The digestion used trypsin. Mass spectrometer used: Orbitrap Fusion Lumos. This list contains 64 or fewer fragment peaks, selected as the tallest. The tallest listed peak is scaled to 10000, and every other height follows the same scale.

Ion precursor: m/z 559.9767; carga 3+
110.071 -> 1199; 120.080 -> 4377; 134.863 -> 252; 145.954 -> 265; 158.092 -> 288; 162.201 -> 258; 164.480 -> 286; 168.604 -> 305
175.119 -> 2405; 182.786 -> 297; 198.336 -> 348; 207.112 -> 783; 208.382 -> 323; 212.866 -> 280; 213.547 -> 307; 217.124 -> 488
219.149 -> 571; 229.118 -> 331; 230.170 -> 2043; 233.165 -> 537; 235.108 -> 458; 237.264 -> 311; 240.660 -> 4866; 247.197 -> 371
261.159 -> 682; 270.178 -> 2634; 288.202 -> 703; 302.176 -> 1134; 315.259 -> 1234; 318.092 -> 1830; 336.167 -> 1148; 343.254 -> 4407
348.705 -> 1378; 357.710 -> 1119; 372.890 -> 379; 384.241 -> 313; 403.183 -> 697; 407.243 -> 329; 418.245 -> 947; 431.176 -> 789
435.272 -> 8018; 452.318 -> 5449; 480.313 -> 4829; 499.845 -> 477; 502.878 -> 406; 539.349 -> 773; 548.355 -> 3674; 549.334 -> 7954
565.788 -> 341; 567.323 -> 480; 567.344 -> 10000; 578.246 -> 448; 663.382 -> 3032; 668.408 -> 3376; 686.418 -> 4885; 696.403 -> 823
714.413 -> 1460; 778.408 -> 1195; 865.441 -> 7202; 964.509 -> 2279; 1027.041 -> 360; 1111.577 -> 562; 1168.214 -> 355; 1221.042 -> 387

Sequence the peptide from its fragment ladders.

Precursor m/z 559.9767 at 3+ works out to 1676.908 Da neutral mass.

y ladder as read from the C-terminus, with water plus a proton (19.018) as the base:
y1 175.119: +156.101 = R
y2 288.202: +113.083 = L/I
y3 435.272: +147.070 = F
y4 548.355: +113.083 = L/I
y5 663.382: +115.027 = D
y6 778.408: +115.026 = D
y7 865.441: +87.033 = S
y8 964.509: +99.068 = V
y9 1111.577: +147.068 = F
Interval from the last y ion to the full peptide (MH+): 566.34 = residues not identified by this step

For the b series, read from the N-terminus and start from a proton (1.007):
b1 343.254: +342.247 = L/I with the terminal +229.16
b2 480.313: +137.059 = H
b3 567.344: +87.031 = S
b4 714.413: +147.069 = F

The matching sequence is (tmt)-LHSFVSDDIFLR, which has a calculated mass of 1676.909 Da. The mass differences alone cannot distinguish L from I.

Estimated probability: 99%
Peak annotations: 175.119 [y1] | 288.202 [y2] | 435.272 [y3] | 548.355 [y4] | 663.382 [y5] | 778.408 [y6] | 865.441 [y7] | 964.509 [y8] | 1111.577 [y9] | 343.254 [b1] | 480.313 [b2] | 240.660 [b2++] | 567.344 [b3] | 714.413 [b4] | 357.710 [b4++] | 407.243 [b5++] | 565.788 [b8++] | 158.092 [y1-NH3] | 418.245 [y3-NH3] | 549.334 [b3-H2O] | 696.403 [b4-H2O] | 348.705 [b4-H2O++] | 315.259 [a1] | 452.318 [a2] | 539.349 [a3] | 686.418 [a4] | 207.112 [int SF-CO] | 229.118 [int DI] | 233.165 [int IF-CO] | 235.108 [int SF] | 261.159 [int IF] | 318.092 [int SDD] | 431.176 [int SDDI] | 110.071 [Imm-H] | 120.080 [Imm-F] | 230.170 [cleaved tag]